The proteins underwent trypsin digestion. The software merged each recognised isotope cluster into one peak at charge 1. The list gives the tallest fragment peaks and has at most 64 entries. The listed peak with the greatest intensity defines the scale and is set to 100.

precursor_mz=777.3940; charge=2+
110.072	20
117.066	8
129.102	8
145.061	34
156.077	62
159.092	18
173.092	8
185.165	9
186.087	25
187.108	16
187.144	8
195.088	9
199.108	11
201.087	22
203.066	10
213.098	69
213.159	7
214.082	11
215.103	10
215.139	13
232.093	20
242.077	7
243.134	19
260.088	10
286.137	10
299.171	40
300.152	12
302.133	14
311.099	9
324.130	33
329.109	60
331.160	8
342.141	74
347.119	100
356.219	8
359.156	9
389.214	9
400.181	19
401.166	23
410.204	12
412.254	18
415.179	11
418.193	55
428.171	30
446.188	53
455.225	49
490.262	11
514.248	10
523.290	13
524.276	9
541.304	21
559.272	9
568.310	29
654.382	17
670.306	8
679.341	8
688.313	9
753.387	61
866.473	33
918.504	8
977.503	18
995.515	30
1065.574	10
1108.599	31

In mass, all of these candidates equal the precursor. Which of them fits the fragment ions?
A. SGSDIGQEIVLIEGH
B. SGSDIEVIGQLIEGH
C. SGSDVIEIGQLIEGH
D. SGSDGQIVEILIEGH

Which one? C, SGSDVIEIGQLIEGH. Matching the b and y ions to the spectrum gives 8 for A, 11 for B, 15 for C and 8 for D.

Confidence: 99%
Interpreted peaks: [(347.119, "b4"), (342.141, "y3"), (213.098, "y2"), (156.077, "y1"), (753.387, "y7"), (329.109, "b4-H2O"), (418.193, "a5"), (446.188, "b5"), (455.225, "y4"), (299.171, "internal IGQ"), (145.061, "b2"), (866.473, "y8"), (324.130, "y3-H2O"), (1108.599, "y10"), (995.515, "y9"), (568.310, "y5"), (186.087, "internal GQ"), (232.093, "b3"), (110.072, "immonium H"), (243.134, "internal IE"), (412.254, "internal IGQL"), (977.503, "y9-H2O"), (187.108, "internal DV-CO"), (302.133, "internal SDV"), (215.139, "internal IE-CO"), (214.082, "b3-H2O"), (260.088, "internal GSD"), (203.066, "internal SD"), (215.103, "internal DV"), (688.313, "b7"), (185.165, "internal VI-CO"), (559.272, "b6"), (195.088, "y2-H2O"), (359.156, "internal GSDV"), (356.219, "internal IEI"), (670.306, "b7-H2O"), (679.341, "y6-NH3"), (117.066, "a2"), (242.077, "internal GSD-H2O"), (213.159, "internal VI")]